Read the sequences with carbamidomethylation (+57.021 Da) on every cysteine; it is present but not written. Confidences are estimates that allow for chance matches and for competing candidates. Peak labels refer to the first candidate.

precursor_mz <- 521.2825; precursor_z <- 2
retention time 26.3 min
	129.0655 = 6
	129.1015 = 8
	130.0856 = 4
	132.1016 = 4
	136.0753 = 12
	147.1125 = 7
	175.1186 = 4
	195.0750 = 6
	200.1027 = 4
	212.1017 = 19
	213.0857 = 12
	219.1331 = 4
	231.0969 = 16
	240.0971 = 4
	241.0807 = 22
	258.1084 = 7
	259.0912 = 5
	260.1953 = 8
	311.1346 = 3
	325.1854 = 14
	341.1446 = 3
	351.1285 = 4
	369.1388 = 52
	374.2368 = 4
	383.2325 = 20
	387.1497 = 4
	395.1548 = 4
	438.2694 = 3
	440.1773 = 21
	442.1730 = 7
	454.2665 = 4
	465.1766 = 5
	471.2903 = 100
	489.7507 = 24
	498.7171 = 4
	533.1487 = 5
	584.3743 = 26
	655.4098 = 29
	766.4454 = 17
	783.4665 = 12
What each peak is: y1 +K (147.1125) | y2 +I (260.1953) | y3 +N (374.2368) | y4 +P (471.2903) | y5 +L (584.3743) | y6 +A (655.4098) | y7 +Q (783.4665) | b2 +EE (259.0912) | b3 +Q (387.1497) | y1-H2O (129.1015) | y1-NH3 (130.0856) | y4-NH3 (454.2665) | y7-NH3 (766.4454) | b2-H2O (241.0807) | b3-H2O (369.1388) | b4-H2O (440.1773) | a2 (231.0969) | internal-QA (200.1027) | internal-PN (212.1017) | internal-EQ-H2O (240.0971) | internal-EQ (258.1084) | internal-LPN (325.1854) | internal-LPNI (438.2694)
Plausible peptides:
* EEQALPNIK [99%]
Chemical formula: C45H76N12O16; Monoisotopic mass: 1040.5502 Da; Mass error: +0.2 ppm; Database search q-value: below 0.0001; Observed mass: 1040.550 Da; Order not shown by the fragments: none

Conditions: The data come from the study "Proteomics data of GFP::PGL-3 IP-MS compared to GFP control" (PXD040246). This sample is of Caenorhabditis elegans origin. Sample conditions: material: embryos; treatment: heat stress (26 °C); extract: GFP-Trap immunoprecipitation. The proteins had been digested by trypsin. Fragment spectra were generated by HCD and measured on Orbitrap Exploris 480.